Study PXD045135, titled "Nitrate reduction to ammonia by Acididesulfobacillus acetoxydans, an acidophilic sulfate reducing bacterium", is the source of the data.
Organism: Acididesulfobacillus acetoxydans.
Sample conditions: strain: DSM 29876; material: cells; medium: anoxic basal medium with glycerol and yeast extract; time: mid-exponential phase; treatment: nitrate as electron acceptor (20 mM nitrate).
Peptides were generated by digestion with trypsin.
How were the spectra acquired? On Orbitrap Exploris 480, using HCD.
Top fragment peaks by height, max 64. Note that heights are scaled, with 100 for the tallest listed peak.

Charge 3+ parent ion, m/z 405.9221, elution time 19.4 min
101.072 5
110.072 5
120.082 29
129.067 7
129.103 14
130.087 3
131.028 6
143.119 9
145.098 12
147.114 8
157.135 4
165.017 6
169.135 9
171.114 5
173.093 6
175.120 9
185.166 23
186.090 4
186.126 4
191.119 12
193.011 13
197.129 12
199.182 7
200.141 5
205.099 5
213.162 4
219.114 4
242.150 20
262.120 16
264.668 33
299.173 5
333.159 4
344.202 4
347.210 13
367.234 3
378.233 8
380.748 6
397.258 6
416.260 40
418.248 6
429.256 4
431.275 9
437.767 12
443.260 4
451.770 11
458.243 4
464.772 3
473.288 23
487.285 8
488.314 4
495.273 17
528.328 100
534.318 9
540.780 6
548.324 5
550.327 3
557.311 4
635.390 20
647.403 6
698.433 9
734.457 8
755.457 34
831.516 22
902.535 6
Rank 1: VLTAPVFNVKK
Conf.: very strong, 99%
Not ruled out: -
PTMs: none
Calculated mass: 1214.7387 Da
Precursor error: +4.7 ppm
Share of listed intensity explained: 29%
Bonds covered: 7 of 10
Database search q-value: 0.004
Protein: CRISPR system Cmr subunit Cmr4 (DEACI_0430, A0A8S0VYA5)
Residues: 256-266
Taxon: Acididesulfobacillus acetoxydans
Specificity: one end was not made by the enzyme
Peak assignments: [(416.260, "y7²⁺"), (120.082, "immonium F"), (185.166, "a2"), (831.516, "y7"), (635.390, "y5"), (129.103, "y1-H2O"), (451.770, "y8²⁺"), (734.457, "y6"), (147.114, "y1"), (902.535, "y8"), (213.162, "b2"), (443.260, "y8-NH3²⁺"), (488.314, "y4"), (557.311, "internal-PVFNV"), (458.243, "internal-PVFN"), (550.327, "y10-NH3²⁺"), (130.087, "y1-NH3"), (367.234, "b4-H2O")]